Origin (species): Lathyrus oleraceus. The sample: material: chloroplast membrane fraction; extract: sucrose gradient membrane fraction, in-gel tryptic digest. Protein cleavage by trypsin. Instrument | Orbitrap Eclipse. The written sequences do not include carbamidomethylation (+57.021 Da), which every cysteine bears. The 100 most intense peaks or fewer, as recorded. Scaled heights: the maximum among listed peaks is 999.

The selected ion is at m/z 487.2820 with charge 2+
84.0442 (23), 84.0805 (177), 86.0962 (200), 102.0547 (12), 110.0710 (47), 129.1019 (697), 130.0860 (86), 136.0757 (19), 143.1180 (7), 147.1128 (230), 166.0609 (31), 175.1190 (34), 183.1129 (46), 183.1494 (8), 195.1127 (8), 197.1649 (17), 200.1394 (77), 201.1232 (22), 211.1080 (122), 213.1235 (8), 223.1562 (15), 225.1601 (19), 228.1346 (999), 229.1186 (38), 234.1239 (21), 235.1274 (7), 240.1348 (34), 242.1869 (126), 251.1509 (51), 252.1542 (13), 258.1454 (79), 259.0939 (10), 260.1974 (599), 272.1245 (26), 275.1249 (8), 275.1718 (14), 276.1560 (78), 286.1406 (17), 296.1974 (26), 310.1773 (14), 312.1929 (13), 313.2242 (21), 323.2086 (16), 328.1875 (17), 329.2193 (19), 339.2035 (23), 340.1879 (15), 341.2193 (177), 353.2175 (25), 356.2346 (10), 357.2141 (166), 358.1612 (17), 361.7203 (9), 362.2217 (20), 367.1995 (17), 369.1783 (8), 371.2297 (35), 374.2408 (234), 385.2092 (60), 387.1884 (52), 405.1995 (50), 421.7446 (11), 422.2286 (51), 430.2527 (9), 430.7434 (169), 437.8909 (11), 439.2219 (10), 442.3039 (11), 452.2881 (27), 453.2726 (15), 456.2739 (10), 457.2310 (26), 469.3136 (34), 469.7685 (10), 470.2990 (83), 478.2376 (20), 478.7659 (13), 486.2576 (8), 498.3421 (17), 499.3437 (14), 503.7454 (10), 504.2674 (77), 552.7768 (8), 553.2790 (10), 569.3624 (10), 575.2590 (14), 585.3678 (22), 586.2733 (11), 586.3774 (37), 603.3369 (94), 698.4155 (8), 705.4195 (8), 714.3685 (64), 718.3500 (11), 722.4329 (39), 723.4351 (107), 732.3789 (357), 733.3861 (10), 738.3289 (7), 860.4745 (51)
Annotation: y1 (147.1128), y2 (276.1560), y3 (405.1995), y4 (504.2674), y5 (603.3369), y6 (732.3789), y7 (860.4745), y7++ (430.7434), b2 (242.1869), b3 (371.2297), b4 (470.2990), b5 (569.3624), b6 (698.4155), y1-H2O (129.1019), y1-NH3 (130.0860), y2-H2O (258.1454), y3-H2O (387.1884), y4-H2O (486.2576), y6-H2O (714.3685), y7-NH3++ (422.2286), b2-NH3 (225.1601), b3-H2O (353.2175), b4-H2O (452.2881), b4-NH3 (453.2726), a4 (442.3039), p-NH3++ (478.7659), EVV-H2O internal (310.1773), EVV internal (328.1875), KEV-H2O internal (339.2035), KEV internal (357.2141), VEE internal (358.1612), EVVE internal (457.2310), imm E-H2O (84.0442), imm K-NH3 (84.0805), imm L/I (86.0962), imm E (102.0547), y6 iso1 (733.3861)
Possible peptides:
- LKEVVEEK	99%
Monoisotopic mass: 972.5492 Da; Protein: Photosynthetic NDH subunit of subcomplex B 1 (KIW84_076945, A0A9D4VZ51); Residues: 296-303; Species: Pisum sativum; Order not shown by the fragments: none